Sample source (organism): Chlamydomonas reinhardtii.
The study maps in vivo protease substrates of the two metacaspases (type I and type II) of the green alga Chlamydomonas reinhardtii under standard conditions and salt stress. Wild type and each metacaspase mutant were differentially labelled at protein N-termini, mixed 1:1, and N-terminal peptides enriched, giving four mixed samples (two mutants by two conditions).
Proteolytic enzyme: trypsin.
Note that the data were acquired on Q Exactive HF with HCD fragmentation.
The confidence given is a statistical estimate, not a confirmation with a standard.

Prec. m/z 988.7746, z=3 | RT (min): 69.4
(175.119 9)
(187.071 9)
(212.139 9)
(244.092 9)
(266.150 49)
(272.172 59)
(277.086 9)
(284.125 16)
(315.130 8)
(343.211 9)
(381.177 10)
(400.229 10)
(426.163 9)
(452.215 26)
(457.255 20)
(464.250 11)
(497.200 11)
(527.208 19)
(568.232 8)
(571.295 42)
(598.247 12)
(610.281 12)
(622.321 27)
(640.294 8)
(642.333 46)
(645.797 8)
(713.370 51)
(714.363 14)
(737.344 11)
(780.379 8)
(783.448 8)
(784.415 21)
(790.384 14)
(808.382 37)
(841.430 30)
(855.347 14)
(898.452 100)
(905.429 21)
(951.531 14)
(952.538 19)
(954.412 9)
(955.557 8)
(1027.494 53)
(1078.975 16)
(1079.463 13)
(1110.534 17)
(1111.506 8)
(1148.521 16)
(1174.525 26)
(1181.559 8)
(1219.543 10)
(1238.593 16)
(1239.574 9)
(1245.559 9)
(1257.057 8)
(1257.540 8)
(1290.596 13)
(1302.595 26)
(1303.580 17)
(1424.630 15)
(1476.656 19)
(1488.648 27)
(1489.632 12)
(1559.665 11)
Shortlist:
- DAPPAPTSAPADGGEAAGEGAM[+15.9949]EGGAAANGGAPR	confident, 99%
Elemental formula: C119H186N38O49S | Precursor mass error: +2.3 ppm | Matched intensity: 75% | Bonds covered: 25 of 33 | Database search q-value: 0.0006 | Source protein: PPM-type phosphatase domain-containing protein (CHLRE_03g201400v5, A0A2K3DZC7) | Residues: 1008-1041 | Stretches of unproven order: D1-A2, P6-S8, A11-G13, G14-A16, G18-E19
Fragment annotation: 175.119 -> y1; 272.172 -> y2; 343.211 -> y3; 400.229 -> y4; 457.255 -> y5; 571.295 -> y6; 642.333 -> y7; 713.370 -> y8; 784.415 -> y9; 841.430 -> y10; 898.452 -> y11; 1027.494 -> y12; 1174.525 -> y13; 1245.559 -> y14; 1302.595 -> y15; 1488.648 -> y17; 1559.665 -> y18; 1078.975 -> y25^2+; 1257.057 -> y29^2+; 187.071 -> b2; 284.125 -> b3; 381.177 -> b4; 452.215 -> b5; 737.344 -> b8; 808.382 -> b9; 905.429 -> b10; 1148.521 -> b13; 1476.656 -> b17; 1110.534 -> y13-CH4SO; 1181.559 -> y14-CH4SO; 1238.593 -> y15-CH4SO; 790.384 -> b9-H2O; 244.092 -> int(ADG); 266.150 -> int(APP); 277.086 -> int(M[+15.9949]E); 315.130 -> int(GGEA); 464.250 -> int(PPAPT); 527.208 -> int(PADGGE)